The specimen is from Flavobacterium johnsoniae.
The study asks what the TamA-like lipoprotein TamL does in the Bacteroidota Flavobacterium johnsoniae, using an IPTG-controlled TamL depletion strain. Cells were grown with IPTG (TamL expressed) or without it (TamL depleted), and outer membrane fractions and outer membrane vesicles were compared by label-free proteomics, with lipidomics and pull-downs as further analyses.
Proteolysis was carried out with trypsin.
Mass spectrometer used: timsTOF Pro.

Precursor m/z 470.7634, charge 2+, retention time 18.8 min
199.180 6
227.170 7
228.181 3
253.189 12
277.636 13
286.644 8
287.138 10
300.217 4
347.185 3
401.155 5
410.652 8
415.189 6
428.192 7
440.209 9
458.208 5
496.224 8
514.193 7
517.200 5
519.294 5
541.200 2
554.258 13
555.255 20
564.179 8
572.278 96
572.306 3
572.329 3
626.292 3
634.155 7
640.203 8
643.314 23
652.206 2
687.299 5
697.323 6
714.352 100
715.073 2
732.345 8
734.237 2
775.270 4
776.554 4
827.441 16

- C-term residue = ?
  R, arginine.

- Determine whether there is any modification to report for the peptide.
  No, there is none to report.

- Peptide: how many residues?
  9 residues.

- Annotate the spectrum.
  199.180 a2, 277.636 y5-H2O++, 286.644 y5++, 555.255 y5-NH3, 572.278 y5, 626.292 y6-NH3, 643.314 y6, 697.323 y7-NH3, 714.352 y7, 827.441 y8

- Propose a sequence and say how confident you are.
  LIAAPEGNR - almost certain, 99%

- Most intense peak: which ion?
  The ion at m/z 714.352 is y7, corresponding to the last 7 residues (AAPEGNR), charge 1+.